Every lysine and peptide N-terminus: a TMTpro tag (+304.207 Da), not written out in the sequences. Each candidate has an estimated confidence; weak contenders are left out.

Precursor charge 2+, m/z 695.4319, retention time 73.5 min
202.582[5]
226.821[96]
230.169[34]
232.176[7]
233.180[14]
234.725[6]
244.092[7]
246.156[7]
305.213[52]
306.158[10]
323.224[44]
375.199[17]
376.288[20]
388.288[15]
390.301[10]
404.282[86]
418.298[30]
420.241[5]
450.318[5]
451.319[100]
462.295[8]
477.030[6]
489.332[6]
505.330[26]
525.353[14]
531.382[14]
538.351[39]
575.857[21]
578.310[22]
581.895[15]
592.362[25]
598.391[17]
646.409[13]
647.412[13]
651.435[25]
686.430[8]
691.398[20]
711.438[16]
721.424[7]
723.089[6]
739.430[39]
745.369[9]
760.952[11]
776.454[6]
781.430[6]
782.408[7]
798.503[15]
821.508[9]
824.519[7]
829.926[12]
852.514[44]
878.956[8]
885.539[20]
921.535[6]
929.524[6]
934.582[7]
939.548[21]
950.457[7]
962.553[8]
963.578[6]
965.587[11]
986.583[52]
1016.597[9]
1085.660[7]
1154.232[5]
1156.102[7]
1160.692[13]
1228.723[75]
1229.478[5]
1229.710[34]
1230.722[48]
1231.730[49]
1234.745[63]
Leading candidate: VTSFLSK, probability 99%
Modified residues: only the fixed ones | Formula: C52[13C]14H110N10[15N]4O17 | Matched intensity: 40% | Bond coverage: 6 of 6 | Organism: Bdellovibrio bacteriovorus | Measured neutral mass: 1388.849 Da
Annotated peaks:
- 305.213: cleaved tag
- 376.288: a1
- 404.282: b1
- 451.319: y1
- 505.330: b2
- 538.351: y2
- 592.362: b3
- 651.435: y3
- 686.430: parent-H2O²⁺
- 711.438: a4
- 721.424: b4-H2O
- 739.430: b4
- 798.503: y4
- 824.519: a5
- 852.514: b5
- 885.539: y5
- 921.535: b6-H2O
- 939.548: b6
- 986.583: y6

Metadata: The sample comes from Bdellovibrio bacteriovorus HD100. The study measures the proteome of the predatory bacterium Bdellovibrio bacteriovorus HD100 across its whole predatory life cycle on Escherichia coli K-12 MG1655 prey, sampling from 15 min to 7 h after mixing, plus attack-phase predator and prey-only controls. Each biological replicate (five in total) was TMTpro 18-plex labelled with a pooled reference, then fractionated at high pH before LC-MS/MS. Experimental condition: strain: HD100 and K-12 MG1655; material: cell pellet; genotype: wild type; medium: Ca/HEPES buffer. For digestion, trypsin was used. These spectra were measured on Orbitrap Fusion Lumos.